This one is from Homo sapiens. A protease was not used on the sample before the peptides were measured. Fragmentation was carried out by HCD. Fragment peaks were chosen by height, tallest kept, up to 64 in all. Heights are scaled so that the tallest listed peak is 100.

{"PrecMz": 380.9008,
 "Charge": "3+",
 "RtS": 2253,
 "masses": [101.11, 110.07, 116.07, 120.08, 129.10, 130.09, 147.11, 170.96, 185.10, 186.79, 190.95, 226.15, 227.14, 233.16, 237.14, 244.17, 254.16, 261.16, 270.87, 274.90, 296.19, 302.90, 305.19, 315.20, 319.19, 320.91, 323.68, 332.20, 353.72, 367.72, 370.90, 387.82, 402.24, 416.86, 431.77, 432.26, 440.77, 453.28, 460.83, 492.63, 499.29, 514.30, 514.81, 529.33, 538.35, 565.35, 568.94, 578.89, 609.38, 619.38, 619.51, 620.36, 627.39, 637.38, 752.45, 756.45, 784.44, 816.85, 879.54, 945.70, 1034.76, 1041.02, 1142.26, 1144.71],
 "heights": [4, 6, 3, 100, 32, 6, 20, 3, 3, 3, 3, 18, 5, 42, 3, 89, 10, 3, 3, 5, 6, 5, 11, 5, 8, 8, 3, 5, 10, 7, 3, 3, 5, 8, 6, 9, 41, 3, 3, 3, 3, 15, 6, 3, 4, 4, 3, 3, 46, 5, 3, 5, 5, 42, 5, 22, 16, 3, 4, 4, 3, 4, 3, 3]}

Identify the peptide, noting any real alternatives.
1. LFPRKPSAPK: near certain, 99%

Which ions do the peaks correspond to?
147.11 y_1 +K; 244.17 y_2 +P; 315.20 y_3 +A; 402.24 y_4 +S; 499.29 y_5 +P; 627.39 y_6 +K; 440.77 y_8^2 +PR; 261.16 b_2 +LF; 129.10 y_1-18; 130.09 y_1-17; 226.15 y_2-18; 227.14 y_2-17; 609.38 y_6-18; 305.19 y_6-18^2; 431.77 y_8-18^2; 432.26 y_8-17^2; 233.16 a_2; 254.16 internal PR; 529.33 internal FPRK; 637.38 internal PRKPSA; 101.11 imm. K; 120.08 imm. F